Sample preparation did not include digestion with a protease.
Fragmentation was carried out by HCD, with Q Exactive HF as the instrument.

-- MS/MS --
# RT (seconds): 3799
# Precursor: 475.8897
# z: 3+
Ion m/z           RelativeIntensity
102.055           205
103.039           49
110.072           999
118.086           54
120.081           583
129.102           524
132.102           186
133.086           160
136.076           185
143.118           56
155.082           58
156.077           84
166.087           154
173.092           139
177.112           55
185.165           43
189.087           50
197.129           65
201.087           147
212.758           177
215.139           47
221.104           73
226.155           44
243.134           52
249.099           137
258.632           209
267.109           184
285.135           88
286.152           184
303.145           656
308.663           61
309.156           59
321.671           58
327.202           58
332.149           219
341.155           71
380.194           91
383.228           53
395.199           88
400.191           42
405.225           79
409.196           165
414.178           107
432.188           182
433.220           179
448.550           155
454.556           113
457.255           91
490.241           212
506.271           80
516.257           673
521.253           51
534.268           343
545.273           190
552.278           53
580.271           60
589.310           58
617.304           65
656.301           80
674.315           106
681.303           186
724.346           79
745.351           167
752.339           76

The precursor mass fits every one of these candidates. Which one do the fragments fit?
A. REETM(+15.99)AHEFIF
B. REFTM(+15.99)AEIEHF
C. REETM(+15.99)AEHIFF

The answer is B. Matching b and y ions: 2 for A, 12 for B and 3 for C.

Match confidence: 99%
Ions assigned: y1 = 166.09 | y2 = 303.15 | y3 = 432.19 | y4 = 545.27 | y5 = 674.32 | y6 = 745.35 | b2 = 286.15 | b3 = 433.22 | b4 = 534.27 | b5 = 681.30 | b5 2+ = 341.16 | b6 = 752.34 | y2-H2O = 285.14 | y3-H2O = 414.18 | y5-H2O = 656.30 | b4-H2O = 516.26 | b4-H2O 2+ = 258.63 | b5-CH4SO = 617.30 | b5-H2O 2+ = 332.15 | a3 = 405.23 | a4 = 506.27 | a6 = 724.35 | parent-CH4SO 3+ = 454.56 | internal-AE-CO = 173.09 | internal-AE = 201.09 | internal-EI-CO = 215.14 | internal-EI = 243.13 | internal-EH-H2O = 249.10 | internal-EH = 267.11 | internal-IEH = 380.19 | imm E = 102.06 | imm H = 110.07 | imm F = 120.08